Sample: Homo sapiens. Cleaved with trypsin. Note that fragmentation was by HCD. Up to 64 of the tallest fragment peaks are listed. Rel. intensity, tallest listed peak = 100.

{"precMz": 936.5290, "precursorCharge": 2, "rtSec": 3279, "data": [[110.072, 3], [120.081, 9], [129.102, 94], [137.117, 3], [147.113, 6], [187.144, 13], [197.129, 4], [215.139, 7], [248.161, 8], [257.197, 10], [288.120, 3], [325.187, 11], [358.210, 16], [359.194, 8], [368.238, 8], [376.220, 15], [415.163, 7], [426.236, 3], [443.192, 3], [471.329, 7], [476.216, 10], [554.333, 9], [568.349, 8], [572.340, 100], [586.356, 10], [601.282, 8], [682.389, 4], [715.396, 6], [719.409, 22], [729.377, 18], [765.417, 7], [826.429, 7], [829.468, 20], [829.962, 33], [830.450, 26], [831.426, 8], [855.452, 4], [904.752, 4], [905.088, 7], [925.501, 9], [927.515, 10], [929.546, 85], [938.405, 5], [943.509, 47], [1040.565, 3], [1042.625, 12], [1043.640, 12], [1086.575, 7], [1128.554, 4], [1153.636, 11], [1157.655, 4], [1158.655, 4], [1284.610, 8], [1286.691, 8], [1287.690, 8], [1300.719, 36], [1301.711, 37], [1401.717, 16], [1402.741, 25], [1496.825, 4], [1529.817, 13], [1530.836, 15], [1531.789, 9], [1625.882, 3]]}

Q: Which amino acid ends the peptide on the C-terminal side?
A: Lysine [K].

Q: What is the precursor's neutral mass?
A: Mass (neutral) 1871.043 Da, computed as (m/z − 1.00728) × 2.

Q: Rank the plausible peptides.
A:
  TLKKDEDIPLFPVQTK 0.99

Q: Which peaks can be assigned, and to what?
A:
147.113 → y1
248.161 → y2
376.220 → y3
572.340 → y5
719.409 → y6
929.546 → y8
1042.625 → y9
1157.655 → y10
1286.691 → y11
1401.717 → y12
1529.817 → y13
765.417 → y13(2+)
829.468 → y14(2+)
215.139 → b2
471.329 → b4
586.356 → b5
715.396 → b6
943.509 → b8
1040.565 → b9
1153.636 → b10
1300.719 → b11
1496.825 → b13
129.102 → y1-H2O
358.210 → y3-H2O
359.194 → y3-NH3
554.333 → y5-H2O
197.129 → b2-H2O
568.349 → b5-H2O
925.501 → b8-H2O
187.144 → a2
927.515 → precursor-H2O(2+)
257.197 → internal-KK
325.187 → internal-PVQ
426.236 → internal-PVQT
682.389 → internal-PLFPVQ
120.081 → immonium F
829.962 → y14(2+) iso1
1158.655 → y10 iso1
1287.690 → y11 iso1
1301.711 → b11 iso1